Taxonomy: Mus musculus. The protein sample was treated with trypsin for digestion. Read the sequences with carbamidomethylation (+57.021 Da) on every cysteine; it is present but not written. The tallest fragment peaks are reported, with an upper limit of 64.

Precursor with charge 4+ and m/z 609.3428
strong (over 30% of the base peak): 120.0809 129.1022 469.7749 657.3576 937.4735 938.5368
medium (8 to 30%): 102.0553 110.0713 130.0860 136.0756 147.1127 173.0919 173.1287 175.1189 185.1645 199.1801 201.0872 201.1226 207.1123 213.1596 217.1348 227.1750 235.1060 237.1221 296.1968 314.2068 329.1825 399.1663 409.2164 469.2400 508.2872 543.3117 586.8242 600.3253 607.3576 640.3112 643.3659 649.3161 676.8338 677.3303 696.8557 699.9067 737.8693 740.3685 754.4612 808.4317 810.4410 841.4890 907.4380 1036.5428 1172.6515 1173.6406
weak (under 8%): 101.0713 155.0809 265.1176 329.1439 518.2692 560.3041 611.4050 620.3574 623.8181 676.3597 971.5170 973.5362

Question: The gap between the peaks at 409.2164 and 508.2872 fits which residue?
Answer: The spacing comes out at 99.0708. That corresponds to valine (V), residue mass 99.0684.

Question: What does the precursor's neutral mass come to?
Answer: Mass (neutral) 2433.342 Da, computed as (m/z − 1.00728) × 4.

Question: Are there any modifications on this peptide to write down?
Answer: No reportable modification.

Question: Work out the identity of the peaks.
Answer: 120.0809 (imm(F)), 938.5368 (y9), 469.7749 (y9 2+), 937.4735 (b9), 129.1022 (y1-H2O), 199.1801 (internal II-CO), 147.1127 (y1), 508.2872 (b5), 1036.5428 (b10), 173.1287 (a2), 102.0553 (imm(E)), 227.1750 (internal II), 841.4890 (y8), 586.8242 (y11 2+), 207.1123 (internal SF-CO), 543.3117 (y10 2+), 201.1226 (b2), 607.3576 (b6), 699.9067 (y13 2+), 110.0713 (imm(H)), 643.3659 (y12 2+), 409.2164 (b4), 808.4317 (b8), 1172.6515 (y11), 130.0860 (y1-NH3), 754.4612 (y7), 469.2400 (b9 2+), 185.1645 (internal VI-CO), 296.1968 (internal IIS-H2O), 235.1060 (internal SF), 314.2068 (internal IIS), 173.0919 (internal TA), 213.1596 (internal VI), 329.1439 (internal PSGS), 155.0809 (internal TA-H2O)

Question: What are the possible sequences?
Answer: VTAHVVSNEVIISFPSGSPPLRK (prob. 99%)

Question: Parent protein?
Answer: Endoglin (Eng, Q63961), residues 416 to 438.

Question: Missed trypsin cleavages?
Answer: The sequence shows 1: after R22.

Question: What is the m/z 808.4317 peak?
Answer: That's b8 at m/z 808.4317, in other words the first 8 residues (VTAHVVSN), charge 1+.